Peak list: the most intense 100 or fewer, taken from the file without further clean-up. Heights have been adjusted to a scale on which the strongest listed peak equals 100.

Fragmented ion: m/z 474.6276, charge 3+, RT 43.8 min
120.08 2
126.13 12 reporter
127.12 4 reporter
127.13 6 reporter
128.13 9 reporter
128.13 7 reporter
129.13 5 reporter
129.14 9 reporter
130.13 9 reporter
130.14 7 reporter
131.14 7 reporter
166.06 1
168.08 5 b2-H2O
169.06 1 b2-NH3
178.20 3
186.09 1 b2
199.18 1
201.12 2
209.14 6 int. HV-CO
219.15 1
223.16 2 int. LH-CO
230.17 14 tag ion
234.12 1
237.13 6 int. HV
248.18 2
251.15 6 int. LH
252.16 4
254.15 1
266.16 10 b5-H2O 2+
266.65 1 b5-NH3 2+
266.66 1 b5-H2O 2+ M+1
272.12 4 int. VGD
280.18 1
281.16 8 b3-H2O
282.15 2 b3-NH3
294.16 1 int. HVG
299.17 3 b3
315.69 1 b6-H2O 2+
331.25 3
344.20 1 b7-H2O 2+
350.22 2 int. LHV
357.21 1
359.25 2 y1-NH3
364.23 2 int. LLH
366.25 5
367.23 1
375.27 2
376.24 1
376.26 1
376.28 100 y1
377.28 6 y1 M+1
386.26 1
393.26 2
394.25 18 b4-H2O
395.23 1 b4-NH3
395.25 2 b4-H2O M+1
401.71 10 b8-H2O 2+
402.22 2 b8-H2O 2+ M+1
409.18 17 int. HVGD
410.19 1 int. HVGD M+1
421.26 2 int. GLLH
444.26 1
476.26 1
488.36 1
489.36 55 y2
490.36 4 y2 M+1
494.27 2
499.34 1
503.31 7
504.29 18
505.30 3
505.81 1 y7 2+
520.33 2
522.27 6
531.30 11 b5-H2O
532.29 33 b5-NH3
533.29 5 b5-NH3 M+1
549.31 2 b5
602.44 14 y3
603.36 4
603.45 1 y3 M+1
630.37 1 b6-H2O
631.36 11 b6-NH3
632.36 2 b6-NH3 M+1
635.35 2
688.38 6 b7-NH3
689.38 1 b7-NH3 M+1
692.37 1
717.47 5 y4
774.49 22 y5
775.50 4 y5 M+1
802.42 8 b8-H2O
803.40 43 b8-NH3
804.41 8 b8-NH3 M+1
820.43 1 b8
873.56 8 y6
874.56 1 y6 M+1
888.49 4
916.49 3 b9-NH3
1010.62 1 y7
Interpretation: QGLLHVGDIIK[TMT6plex], 99%
Mods: a TMT 6/10/11-plex tag on K11; Chemical formula: C62[13C]4H113N16[15N]O17; Error: +0.3 ppm; Backbone bonds with an ion: 9 of 10; Neutral mass: 1420.861 Da

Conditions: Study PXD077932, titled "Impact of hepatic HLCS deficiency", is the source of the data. The sample analysed here came from Mus musculus. The sample: run type: fraction series; material: liver; genotype: Hlcs floxed; time: 24 h fasted; tmt mix: eGFP-injected control and iCre-injected Hlcs liver knockout; fraction: 2. The protease used was trypsin. For these measurements the instrument was Orbitrap Fusion Lumos and fragmentation was done by HCD.